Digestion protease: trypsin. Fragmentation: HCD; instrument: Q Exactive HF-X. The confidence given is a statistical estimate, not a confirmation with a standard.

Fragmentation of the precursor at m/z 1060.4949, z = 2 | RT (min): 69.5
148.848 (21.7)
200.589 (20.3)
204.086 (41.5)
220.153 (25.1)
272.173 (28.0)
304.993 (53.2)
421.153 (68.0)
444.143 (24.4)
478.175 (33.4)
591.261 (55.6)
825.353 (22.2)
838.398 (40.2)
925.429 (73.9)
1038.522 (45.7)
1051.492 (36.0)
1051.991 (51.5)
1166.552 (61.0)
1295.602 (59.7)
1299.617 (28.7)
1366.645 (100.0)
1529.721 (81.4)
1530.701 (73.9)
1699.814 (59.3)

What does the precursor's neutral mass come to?
Neutral mass: 2118.975 Da; formula: (m/z − 1.00728) × 2.

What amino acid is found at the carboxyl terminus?
R, that is, arginine.

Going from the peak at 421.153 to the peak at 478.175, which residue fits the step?
They sit 57.022 apart, and that matches glycine (G) (residue mass 57.021).

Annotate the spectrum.
272.173 -> y2; 838.398 -> y8; 925.429 -> y9; 1038.522 -> y10; 1166.552 -> y11; 1295.602 -> y12; 1366.645 -> y13; 1529.721 -> y14; 1699.814 -> y16; 421.153 -> b3; 478.175 -> b4; 591.261 -> b5; 825.353 -> b7; 1051.492 -> precursor-H2O^2; 1051.991 -> precursor-NH3^2

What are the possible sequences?
C(cam)PYGLYAEQLSGSSFTSPR
Reliability: very high, 99%
Runners-up: n/a

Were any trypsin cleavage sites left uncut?
Missed cleavages: none.

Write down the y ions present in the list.
y2, y8, y9, y10, y11, y12, y13, y14 and y16.

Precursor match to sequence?
The m/z should be 1060.4913 in theory, so the error is +3.4 ppm.